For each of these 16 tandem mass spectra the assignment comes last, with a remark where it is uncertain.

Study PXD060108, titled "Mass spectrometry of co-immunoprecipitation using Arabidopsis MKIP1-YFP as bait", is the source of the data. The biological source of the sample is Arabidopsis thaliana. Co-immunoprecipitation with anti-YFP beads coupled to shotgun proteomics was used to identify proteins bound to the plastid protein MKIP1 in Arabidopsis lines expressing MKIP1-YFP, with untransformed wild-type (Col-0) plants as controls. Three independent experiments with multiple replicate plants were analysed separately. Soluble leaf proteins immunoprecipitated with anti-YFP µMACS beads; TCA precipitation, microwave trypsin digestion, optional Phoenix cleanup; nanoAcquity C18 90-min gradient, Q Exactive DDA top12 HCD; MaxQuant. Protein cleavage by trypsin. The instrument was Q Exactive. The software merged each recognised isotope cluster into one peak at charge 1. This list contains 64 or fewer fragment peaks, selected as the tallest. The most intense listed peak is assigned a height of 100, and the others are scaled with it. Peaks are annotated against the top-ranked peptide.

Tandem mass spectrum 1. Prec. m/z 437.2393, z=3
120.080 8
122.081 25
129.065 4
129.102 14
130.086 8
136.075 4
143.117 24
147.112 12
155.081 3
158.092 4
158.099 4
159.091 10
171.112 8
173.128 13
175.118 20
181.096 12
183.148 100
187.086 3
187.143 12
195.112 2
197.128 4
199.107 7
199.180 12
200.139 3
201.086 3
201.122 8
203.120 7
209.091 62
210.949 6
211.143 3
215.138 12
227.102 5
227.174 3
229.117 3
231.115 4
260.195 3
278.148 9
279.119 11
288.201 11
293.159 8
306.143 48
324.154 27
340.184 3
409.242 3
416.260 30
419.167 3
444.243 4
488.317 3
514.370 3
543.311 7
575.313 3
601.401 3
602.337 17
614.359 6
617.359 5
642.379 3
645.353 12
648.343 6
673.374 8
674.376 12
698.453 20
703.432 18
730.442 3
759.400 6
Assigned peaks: no assignments
Shortlist: none found

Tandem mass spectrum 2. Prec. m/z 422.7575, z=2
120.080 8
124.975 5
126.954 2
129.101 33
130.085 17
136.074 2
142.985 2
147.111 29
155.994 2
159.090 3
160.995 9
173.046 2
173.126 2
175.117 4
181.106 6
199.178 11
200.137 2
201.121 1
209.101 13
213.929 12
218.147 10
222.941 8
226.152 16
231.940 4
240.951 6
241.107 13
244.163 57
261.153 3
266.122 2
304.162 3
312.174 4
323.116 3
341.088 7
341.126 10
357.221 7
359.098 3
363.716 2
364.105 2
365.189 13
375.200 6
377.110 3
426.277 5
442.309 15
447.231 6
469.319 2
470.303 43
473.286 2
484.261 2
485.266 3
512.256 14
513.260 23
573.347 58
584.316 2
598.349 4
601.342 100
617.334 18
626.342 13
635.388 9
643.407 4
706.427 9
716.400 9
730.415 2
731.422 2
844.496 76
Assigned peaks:
147.111  y1+ +K
244.163  y2+ +P
375.200  y3+ +M
357.221  b3+ +RVT
470.303  b4+ +I
601.342  b5+ +M
129.101  y1-H2O+
130.085  y1-NH3+
226.152  y2-H2O+
584.316  b5-NH3+
442.309  a4+
573.347  a5+
844.496  p+
Shortlist: {"RVTIMPK": 0.40}

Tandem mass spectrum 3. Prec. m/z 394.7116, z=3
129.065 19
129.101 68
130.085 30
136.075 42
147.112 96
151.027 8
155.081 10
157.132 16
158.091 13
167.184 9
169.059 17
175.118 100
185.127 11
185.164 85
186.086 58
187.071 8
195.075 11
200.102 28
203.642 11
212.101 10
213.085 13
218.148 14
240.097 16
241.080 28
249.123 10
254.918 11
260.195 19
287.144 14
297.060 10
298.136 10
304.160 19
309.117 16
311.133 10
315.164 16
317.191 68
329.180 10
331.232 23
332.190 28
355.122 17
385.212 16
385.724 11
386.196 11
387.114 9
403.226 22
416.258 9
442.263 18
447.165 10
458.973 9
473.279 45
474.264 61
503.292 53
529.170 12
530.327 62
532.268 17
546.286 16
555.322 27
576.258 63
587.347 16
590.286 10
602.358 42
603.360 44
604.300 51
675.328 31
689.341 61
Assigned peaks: no assignments
Shortlist: unidentified

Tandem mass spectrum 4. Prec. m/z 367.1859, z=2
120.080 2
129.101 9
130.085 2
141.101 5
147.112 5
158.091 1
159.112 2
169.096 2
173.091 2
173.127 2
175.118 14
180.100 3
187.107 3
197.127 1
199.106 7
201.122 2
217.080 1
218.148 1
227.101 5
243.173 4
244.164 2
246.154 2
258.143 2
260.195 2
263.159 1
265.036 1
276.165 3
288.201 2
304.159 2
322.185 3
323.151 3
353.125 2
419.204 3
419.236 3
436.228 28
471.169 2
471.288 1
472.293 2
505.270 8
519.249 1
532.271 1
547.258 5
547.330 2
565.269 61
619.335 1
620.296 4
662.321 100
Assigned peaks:
175.118  y1+ +R
304.159  y2+ +E
565.269  y5+ +GFG
662.321  y6+ +P
169.096  b2+ +AP
158.091  y1-NH3+
547.258  y5-H2O+
323.151  y6-NH3++
141.101  a2+
120.080  imm F
Shortlist: {"APGFGER": 0.45}

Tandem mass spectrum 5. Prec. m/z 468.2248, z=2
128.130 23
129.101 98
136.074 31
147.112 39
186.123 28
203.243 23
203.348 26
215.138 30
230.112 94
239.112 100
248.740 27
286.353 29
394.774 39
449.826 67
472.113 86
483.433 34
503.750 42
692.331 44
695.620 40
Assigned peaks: no assignments
Shortlist: no reliable match

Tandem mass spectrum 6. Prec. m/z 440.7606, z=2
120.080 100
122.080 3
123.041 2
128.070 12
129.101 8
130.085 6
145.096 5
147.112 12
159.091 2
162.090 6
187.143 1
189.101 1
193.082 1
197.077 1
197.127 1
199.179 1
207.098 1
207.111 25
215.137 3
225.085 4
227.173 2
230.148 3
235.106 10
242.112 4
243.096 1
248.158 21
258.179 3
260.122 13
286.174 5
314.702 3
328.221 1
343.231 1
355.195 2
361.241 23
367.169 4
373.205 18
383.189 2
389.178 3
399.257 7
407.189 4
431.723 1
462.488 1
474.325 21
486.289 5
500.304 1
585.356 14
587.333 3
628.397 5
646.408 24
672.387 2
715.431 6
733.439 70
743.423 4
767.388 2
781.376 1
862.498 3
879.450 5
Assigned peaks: no assignments
Shortlist: unknown

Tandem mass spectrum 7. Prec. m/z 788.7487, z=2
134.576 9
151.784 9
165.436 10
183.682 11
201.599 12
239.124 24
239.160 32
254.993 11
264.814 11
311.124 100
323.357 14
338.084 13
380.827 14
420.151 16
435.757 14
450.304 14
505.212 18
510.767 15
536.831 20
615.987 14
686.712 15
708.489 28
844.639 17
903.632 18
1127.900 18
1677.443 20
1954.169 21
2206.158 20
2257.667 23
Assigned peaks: no assignments
Shortlist: unassigned

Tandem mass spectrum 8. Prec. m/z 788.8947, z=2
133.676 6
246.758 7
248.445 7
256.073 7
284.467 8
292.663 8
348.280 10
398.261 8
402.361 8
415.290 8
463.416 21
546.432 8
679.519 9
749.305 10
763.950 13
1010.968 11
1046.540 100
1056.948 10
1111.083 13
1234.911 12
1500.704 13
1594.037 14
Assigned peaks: no assignments
Shortlist: unknown

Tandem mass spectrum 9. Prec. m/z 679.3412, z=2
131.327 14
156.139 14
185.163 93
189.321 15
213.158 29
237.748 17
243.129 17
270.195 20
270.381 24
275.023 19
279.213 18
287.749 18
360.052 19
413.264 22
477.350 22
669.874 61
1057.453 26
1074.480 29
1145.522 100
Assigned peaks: no assignments
Shortlist: unassigned

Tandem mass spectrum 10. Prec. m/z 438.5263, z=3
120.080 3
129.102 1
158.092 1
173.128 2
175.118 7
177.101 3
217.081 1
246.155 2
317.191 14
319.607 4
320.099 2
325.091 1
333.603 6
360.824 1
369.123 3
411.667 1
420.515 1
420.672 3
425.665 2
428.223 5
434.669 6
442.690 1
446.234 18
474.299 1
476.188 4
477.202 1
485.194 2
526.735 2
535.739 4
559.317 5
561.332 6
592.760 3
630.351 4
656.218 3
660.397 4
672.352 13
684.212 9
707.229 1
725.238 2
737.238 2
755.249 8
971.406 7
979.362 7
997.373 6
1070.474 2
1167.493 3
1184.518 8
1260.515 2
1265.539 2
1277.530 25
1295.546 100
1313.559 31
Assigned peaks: no assignments
Shortlist: no reliable match

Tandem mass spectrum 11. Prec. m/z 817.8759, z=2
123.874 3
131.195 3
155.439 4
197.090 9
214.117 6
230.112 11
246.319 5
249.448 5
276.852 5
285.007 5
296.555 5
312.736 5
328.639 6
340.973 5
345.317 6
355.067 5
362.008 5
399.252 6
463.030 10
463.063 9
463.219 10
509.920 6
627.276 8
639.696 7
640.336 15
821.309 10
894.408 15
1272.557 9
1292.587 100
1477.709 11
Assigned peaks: no assignments
Shortlist: unidentified

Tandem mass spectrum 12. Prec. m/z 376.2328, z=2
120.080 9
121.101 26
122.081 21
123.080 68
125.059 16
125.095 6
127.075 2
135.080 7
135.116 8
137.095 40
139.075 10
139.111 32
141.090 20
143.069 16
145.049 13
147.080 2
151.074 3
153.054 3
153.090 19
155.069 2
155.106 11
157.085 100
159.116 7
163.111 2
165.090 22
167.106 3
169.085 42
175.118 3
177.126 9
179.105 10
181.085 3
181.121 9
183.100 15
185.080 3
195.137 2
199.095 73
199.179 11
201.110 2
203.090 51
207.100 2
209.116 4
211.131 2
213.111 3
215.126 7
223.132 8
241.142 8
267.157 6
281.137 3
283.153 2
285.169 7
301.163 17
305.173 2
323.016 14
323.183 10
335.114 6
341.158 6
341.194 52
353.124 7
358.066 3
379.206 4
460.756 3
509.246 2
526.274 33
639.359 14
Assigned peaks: no assignments
Shortlist: unknown

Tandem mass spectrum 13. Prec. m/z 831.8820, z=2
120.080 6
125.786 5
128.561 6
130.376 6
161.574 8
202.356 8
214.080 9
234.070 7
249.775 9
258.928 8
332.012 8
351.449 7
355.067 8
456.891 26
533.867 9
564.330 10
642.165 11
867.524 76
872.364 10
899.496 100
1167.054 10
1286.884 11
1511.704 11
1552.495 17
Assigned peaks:
872.364  b8+
Shortlist: {"VDGEEEGREREETK": 0.50}

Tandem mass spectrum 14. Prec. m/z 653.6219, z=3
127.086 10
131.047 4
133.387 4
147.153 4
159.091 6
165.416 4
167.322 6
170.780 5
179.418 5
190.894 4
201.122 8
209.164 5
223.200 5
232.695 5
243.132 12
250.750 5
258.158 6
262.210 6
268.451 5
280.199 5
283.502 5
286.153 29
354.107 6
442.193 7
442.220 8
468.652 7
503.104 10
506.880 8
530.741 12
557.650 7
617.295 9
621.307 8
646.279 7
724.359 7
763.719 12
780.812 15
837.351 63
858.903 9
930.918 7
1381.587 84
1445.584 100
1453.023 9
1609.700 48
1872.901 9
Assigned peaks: no assignments
Shortlist: not identified

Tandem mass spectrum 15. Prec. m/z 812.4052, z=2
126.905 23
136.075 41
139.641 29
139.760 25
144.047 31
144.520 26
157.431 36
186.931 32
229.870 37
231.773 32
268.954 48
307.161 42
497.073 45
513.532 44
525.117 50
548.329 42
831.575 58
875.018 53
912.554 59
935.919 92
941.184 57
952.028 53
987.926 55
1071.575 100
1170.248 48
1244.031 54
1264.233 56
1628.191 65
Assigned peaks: no assignments
Shortlist: no reliable match

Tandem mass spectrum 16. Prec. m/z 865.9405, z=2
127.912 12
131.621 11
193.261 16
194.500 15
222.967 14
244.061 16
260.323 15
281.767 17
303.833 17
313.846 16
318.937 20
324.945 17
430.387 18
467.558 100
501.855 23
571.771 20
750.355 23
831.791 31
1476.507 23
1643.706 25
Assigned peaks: no assignments
Shortlist: no reliable match